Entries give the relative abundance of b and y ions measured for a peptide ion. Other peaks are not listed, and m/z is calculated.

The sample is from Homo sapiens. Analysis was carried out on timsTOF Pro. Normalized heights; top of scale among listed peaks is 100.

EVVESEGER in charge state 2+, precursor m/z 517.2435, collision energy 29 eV
[904.437]=30 (y8)
[805.369]=100 (y7)
[706.300]=62 (y6)
[577.258]=33 (y5)
[490.226]=44 (y4)
[361.183]=66 (y3)
[229.118]=19 (b2)

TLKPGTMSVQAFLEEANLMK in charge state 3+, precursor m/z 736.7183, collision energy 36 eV
[1293.651]=6 (y11)
[1165.592]=26 (y10)
[1114.593]=32 (b11)
[1094.555]=20 (y9)
[1043.555]=41 (b10)
[947.487]=100 (y8)
[915.497]=26 (b9)
[834.403]=35 (y7)
[816.428]=50 (b8)
[729.396]=56 (b7)
[705.360]=27 (y6)
[647.329]=43 (y11^2)
[598.356]=43 (b6)
[576.317]=41 (y5)
[522.281]=45 (b10^2)
[505.280]=30 (y4)
[278.153]=46 (y2)

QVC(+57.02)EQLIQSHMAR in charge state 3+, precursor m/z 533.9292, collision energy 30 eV
[1083.573]=29 (y9)
[955.514]=40 (y8)
[871.434]=22 (b7)
[842.430]=44 (y7)
[758.350]=15 (b6)
[729.346]=100 (y6)
[713.334]=19 (b12^2)
[686.827]=21 (y11^2)
[677.816]=19 (b11^2)
[606.811]=16 (y10^2)
[601.287]=39 (y5)
[542.290]=24 (y9^2)
[517.208]=16 (b4)
[514.255]=20 (y4)
[377.197]=35 (y3)
[301.147]=30 (y5^2)

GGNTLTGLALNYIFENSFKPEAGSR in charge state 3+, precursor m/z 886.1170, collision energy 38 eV
[1481.738]=21 (y13)
[1368.654]=15 (y12)
[1221.586]=24 (y11)
[1175.605]=35 (b12)
[1164.105]=25 (y21^2)
[1107.563]=100 (y20^2)
[1092.543]=16 (y10)
[1057.039]=37 (y19^2)
[1028.529]=16 (y18^2)
[978.500]=26 (y9)
[971.987]=21 (y17^2)
[936.468]=56 (y16^2)
[898.499]=43 (b10)
[891.468]=46 (y8)
[879.926]=22 (y15^2)
[822.904]=23 (y14^2)
[744.400]=18 (y7)
[714.378]=27 (b8)
[684.831]=23 (y12^2)
[616.305]=25 (y6)
[601.294]=24 (b7)
[443.225]=38 (b5)
[390.210]=31 (y4)
[330.141]=49 (b4)

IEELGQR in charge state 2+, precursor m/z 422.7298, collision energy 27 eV
[731.368]=98 (y6)
[602.326]=100 (y5)
[485.261]=15 (b4)
[473.283]=22 (y4)
[372.177]=12 (b3)
[243.134]=12 (b2)

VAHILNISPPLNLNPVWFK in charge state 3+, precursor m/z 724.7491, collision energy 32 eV
[1227.688]=47 (y10)
[1130.636]=30 (y9)
[1017.552]=27 (y8)
[848.499]=60 (b8)
[819.954]=26 (y14^2)
[790.425]=53 (y6)
[762.932]=100 (y13^2)
[761.467]=55 (b7)
[706.390]=70 (y12^2)
[691.911]=50 (b13^2)
[676.382]=49 (y5)
[662.874]=74 (y11^2)
[648.383]=85 (b6)
[614.348]=78 (y10^2)
[579.329]=39 (y4)
[534.340]=57 (b5)
[480.261]=41 (y3)
[421.256]=53 (b4)
[308.172]=51 (b3)

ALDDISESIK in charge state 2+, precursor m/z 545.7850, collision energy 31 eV
[1019.526]=58 (y9)
[906.441]=100 (y8)
[831.373]=34 (b8)
[791.415]=47 (y7)
[676.388]=39 (y6)
[563.304]=51 (y5)
[476.271]=39 (y4)
[415.182]=62 (b4)
[347.229]=69 (y3)
[260.197]=66 (y2)